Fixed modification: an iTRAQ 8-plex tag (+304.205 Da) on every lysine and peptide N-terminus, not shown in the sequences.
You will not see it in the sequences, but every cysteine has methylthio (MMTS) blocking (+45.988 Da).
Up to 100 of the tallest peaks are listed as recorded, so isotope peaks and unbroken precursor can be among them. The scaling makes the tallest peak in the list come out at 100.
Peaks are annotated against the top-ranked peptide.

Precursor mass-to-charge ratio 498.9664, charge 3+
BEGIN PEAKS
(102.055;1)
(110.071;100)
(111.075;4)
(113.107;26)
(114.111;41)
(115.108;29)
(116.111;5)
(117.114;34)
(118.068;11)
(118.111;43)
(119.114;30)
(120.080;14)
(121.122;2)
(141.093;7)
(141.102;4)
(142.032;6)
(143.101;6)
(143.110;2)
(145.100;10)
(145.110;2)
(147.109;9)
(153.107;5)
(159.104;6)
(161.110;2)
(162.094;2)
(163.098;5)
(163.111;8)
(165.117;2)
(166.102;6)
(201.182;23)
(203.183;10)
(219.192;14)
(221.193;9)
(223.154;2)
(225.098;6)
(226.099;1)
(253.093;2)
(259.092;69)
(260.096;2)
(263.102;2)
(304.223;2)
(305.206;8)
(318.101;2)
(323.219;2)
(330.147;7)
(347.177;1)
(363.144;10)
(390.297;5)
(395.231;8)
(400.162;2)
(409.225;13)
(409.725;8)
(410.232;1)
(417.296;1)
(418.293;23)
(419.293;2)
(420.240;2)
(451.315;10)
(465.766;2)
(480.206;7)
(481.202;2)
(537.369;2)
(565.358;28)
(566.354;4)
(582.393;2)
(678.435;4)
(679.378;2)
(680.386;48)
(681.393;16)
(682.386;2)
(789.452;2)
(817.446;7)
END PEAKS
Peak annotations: y1 (451.315), y3 (678.435), b1 (418.293), b2 (565.358), b3 (680.386), b4 (817.446), b4^2 (409.225), b5^2 (465.766), a1 (390.297), a2 (537.369), a4 (789.452), internal DH-CO (225.098), internal DH (253.093), internal FD (263.102), imm(H) (110.071), reporter ion (113.107), reporter ion (114.111), reporter ion (115.108), reporter ion (116.111), reporter ion (117.114), reporter ion (118.111), reporter ion (119.114), reporter ion (121.122), imm(H) iso1 (111.075), internal DH-CO iso1 (226.099), b4^2 iso1 (409.725), b1 iso1 (419.293), b3 iso1 (681.393)
Match: LFDHINK
Estimated confidence: secure
PTMs: only the fixed ones
Formula: C55[13C]14H111N17[15N]2O17
Calculated mass: 1493.8816 Da
Bonds covered: 6 of 6
Measured neutral mass: 1493.877 Da

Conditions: Taxon: Trichinella pseudospiralis. Conditions of this sample: material: excretory-secretory products of muscle larvae; time: muscle larva stage; isolates mixed: USA, Australia, Russia (2 channels each). The enzyme used for digestion was trypsin. Analysis was carried out on Q Exactive.